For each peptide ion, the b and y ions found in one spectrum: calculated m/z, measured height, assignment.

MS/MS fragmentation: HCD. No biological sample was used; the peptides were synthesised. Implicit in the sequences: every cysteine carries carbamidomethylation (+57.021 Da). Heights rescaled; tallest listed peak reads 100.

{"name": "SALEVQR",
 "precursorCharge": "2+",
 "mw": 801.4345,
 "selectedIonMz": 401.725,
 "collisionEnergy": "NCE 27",
 "m_z": [159.076, 175.119, 272.160, 303.178, 322.690, 401.203, 402.246, 531.289, 644.373, 715.410],
 "int": [39, 16, 10, 11, 16, 4, 71, 94, 100, 6],
 "label": ["b2", "y1", "b3", "y2", "y5++", "b4", "y3", "y4", "y5", "y6"]}

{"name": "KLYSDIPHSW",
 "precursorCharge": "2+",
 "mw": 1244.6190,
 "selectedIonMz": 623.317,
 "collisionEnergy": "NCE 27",
 "m_z": [205.097, 242.186, 292.129, 405.250, 429.188, 477.756, 492.282, 521.272, 526.241, 607.309, 639.325, 720.393, 754.352, 817.445, 841.384, 954.504, 1004.447, 1041.536, 1117.531],
 "int": [12, 23, 45, 13, 15, 53, 4, 71, 100, 20, 20, 41, 9, 14, 23, 26, 62, 3, 29],
 "label": ["y1", "b2", "y2", "b3", "y3", "b8++", "b4", "b9++", "y4", "b5", "y5", "b6", "y6", "b7", "y7", "b8", "y8", "b9", "y9"]}

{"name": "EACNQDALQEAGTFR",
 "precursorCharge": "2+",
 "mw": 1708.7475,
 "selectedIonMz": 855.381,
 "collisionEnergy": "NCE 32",
 "m_z": [175.119, 201.087, 322.187, 361.118, 423.235, 475.161, 480.257, 551.294, 603.219, 680.336, 718.246, 789.283, 808.395, 902.367, 921.479, 992.516, 1030.426, 1107.543, 1235.601, 1349.644, 1509.675],
 "int": [19, 6, 17, 18, 9, 5, 52, 64, 6, 73, 3, 4, 100, 2, 78, 85, 1, 99, 32, 36, 4],
 "label": ["y1", "b2", "y2", "b3", "y3", "b4", "y4", "y5", "b5", "y6", "b6", "b7", "y7", "b8", "y8", "y9", "b9", "y10", "y11", "y12", "y13"]}

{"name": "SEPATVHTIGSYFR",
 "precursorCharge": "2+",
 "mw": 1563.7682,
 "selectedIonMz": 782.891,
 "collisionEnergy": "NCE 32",
 "m_z": [175.119, 217.082, 314.135, 322.187, 385.172, 486.219, 490.751, 540.285, 572.283, 585.288, 590.809, 626.328, 629.304, 674.854, 722.347, 742.388, 843.436, 936.479, 980.495, 1079.563, 1180.611, 1251.648, 1348.701],
 "int": [10, 16, 8, 4, 5, 9, 16, 5, 3, 5, 11, 4, 26, 77, 3, 28, 52, 4, 100, 27, 20, 10, 22],
 "label": ["y1", "b2", "b3", "y2", "b4", "b5", "y8++", "y9++", "y4", "b6", "y10++", "y11++", "y5", "y12++", "b7", "y6", "y7", "b9", "y8", "y9", "y10", "y11", "y12"]}

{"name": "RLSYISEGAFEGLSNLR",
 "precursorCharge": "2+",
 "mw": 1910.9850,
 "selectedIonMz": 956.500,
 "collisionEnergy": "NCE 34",
 "m_z": [175.119, 633.372, 659.383, 849.446, 935.495, 977.505, 1063.553, 1124.573, 1192.596, 1253.616, 1279.628, 1310.638, 1423.722, 1624.797, 1642.807, 1755.891],
 "int": [100, 14, 86, 29, 29, 29, 57, 14, 14, 43, 43, 29, 14, 14, 29, 14],
 "label": ["y1", "b5", "y6", "b7", "y8", "b9", "y10", "b10", "y11", "b11", "y12", "b12", "b13", "b15", "y15", "y16"]}

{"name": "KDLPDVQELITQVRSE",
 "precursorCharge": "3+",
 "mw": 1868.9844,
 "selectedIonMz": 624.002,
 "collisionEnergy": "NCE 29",
 "m_z": [148.060, 235.092, 244.129, 309.664, 334.684, 357.213, 360.188, 391.194, 398.714, 416.730, 463.235, 490.262, 519.777, 569.293, 576.319, 618.321, 626.843, 668.361, 719.368, 757.396, 796.420, 818.457, 832.452, 925.463, 945.536, 1038.547, 1074.579, 1151.631],
 "int": [3, 5, 2, 2, 3, 15, 12, 15, 7, 4, 28, 34, 12, 15, 4, 35, 6, 17, 100, 1, 13, 7, 45, 41, 10, 29, 6, 5],
 "label": ["y1", "y2", "b2", "y5++", "b6++", "b3", "y6++", "y3", "b7++", "y7++", "b8++", "y4", "b9++", "b5", "b10++", "y5", "b11++", "b6", "y6", "y13++", "b7", "b14++", "y7", "b8", "y8", "b9", "y9", "b10"]}

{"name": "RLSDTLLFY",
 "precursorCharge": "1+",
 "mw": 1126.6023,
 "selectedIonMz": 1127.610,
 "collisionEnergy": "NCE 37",
 "m_z": [270.192, 329.150, 357.224, 442.234, 472.251, 573.299, 686.383, 799.467, 946.536],
 "int": [5, 6, 11, 3, 100, 9, 7, 9, 9],
 "label": ["b2", "y2", "b3", "y3", "b4", "b5", "b6", "b7", "b8"]}

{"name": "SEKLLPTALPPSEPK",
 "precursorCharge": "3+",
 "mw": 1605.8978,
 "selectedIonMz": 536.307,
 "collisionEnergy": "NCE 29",
 "m_z": [147.113, 217.082, 244.166, 327.676, 334.703, 384.219, 385.226, 420.745, 458.261, 460.240, 477.287, 518.787, 557.293, 571.345, 654.346, 767.430, 769.445, 838.467, 840.483, 953.567],
 "int": [3, 2, 10, 43, 2, 1, 2, 6, 3, 2, 1, 1, 22, 10, 100, 6, 5, 4, 37, 7],
 "label": ["y1", "b2", "y2", "y6++", "b6++", "y7++", "b7++", "b8++", "b4", "y4", "b9++", "y10++", "y5", "b5", "y6", "y7", "b7", "y8", "b8", "b9"]}

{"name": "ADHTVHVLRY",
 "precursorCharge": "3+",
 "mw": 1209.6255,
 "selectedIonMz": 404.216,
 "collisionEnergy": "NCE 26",
 "m_z": [182.081, 187.071, 275.671, 324.130, 331.156, 338.182, 344.200, 380.690, 393.735, 425.178, 444.259, 451.266, 512.788, 515.283, 524.246, 550.335, 570.301, 661.305, 687.394, 786.462, 887.510],
 "int": [4, 21, 12, 14, 82, 19, 72, 12, 11, 11, 40, 100, 77, 2, 9, 100, 40, 16, 18, 9, 9],
 "label": ["y1", "b2", "y4++", "b3", "b6++", "y2", "y5++", "b7++", "y6++", "b4", "y7++", "y3", "y8++", "b9++", "b5", "y4", "y9++", "b6", "y5", "y6", "y7"]}

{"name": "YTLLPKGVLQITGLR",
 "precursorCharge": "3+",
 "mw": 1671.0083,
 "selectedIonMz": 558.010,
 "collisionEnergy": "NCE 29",
 "m_z": [175.119, 223.640, 265.118, 280.182, 345.224, 378.202, 400.753, 446.272, 491.286, 542.846, 557.337, 559.356, 591.372, 647.914, 687.415, 704.456, 754.980, 773.456, 800.499, 872.524, 899.567, 956.589, 985.608, 1084.684, 1113.667, 1181.736],
 "int": [4, 2, 25, 1, 11, 8, 2, 35, 4, 8, 2, 31, 100, 26, 19, 45, 20, 2, 8, 9, 2, 14, 5, 2, 5, 5],
 "label": ["y1", "y4++", "b2", "y5++", "y3", "b3", "y7++", "y4", "b4", "y10++", "b10++", "y5", "y11++", "y12++", "y6", "y13++", "y14++", "b7", "y7", "b8", "y8", "y9", "b9", "y10", "b10", "y11"]}

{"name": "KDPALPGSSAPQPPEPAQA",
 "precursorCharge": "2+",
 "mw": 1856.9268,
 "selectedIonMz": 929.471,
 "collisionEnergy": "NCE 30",
 "m_z": [218.114, 244.129, 289.151, 341.182, 386.203, 412.219, 525.303, 575.299, 612.299, 622.356, 623.825, 679.377, 709.352, 766.409, 853.441, 924.479, 934.463, 1005.500, 1021.531, 1149.590, 1246.643, 1333.638, 1472.738],
 "int": [13, 8, 4, 3, 44, 4, 44, 1, 7, 2, 2, 1, 100, 2, 3, 15, 9, 2, 2, 31, 2, 9, 7],
 "label": ["y2", "b2", "y3", "b3", "y4", "b4", "b5", "b12++", "y6", "b6", "b13++", "b7", "y7", "b8", "b9", "b10", "y9", "y10", "b11", "b12", "b13", "y14", "b15"]}